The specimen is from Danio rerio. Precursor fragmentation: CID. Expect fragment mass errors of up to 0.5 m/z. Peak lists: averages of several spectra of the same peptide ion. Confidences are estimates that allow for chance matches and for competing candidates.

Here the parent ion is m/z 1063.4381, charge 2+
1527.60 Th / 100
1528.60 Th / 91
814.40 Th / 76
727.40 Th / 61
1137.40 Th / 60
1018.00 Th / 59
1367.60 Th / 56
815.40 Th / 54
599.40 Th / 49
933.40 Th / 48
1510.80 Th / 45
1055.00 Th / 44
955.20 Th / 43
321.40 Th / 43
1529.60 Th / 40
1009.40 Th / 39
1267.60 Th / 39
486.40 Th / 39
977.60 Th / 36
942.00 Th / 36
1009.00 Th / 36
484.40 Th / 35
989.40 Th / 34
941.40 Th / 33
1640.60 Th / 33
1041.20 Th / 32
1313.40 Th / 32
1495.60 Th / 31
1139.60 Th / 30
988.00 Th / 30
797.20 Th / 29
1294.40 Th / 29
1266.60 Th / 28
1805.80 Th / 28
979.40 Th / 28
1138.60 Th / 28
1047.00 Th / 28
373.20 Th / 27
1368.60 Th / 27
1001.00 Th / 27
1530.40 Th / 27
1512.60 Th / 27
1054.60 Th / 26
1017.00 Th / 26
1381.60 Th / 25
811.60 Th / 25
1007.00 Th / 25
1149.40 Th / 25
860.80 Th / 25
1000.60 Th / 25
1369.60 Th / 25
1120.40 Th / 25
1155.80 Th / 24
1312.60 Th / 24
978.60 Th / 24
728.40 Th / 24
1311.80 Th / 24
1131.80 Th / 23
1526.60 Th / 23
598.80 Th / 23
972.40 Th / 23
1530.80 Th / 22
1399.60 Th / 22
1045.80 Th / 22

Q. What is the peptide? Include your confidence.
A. DEQLLC[Carbamidomethyl]TEC[Carbamidomethyl]YSNEYSSK, very high

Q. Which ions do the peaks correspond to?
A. y3 at 321.40; y4 at 484.40; y6 at 727.40; y7 at 814.40; y8 at 977.60; y9 at 1137.40; y10 at 1266.60; y11 at 1367.60; y12 at 1527.60; y13 at 1640.60; y15 2+ at 941.40; b3 at 373.20; b4 at 486.40; b5 at 599.40; b8 at 989.40; b9 at 1149.40; b10 at 1312.60; b11 at 1399.60; b14 at 1805.80; y9-NH3 at 1120.40; b8-NH3 at 972.40; b11-H2O at 1381.60; b12-H2O at 1495.60; p-H2O 2+ at 1054.60; y6 isotope at 728.40; y8 isotope at 978.60; y9 isotope at 1138.60; y11 isotope at 1368.60; y12 isotope at 1528.60

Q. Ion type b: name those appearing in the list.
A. b3, b4, b5, b8, b9, b10, b11 and b14.

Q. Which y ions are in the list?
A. y3, y4, y6, y7, y8, y9, y10, y11, y12, y13 and y15.

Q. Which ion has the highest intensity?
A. m/z 1527.60: y12, the last 12 residues (CTECYSNEYSSK), charge 1+.

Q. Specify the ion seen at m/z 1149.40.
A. m/z: 1149.40 | Ion: b9 | Description: the first 9 residues (DEQLLCTEC), charge 1+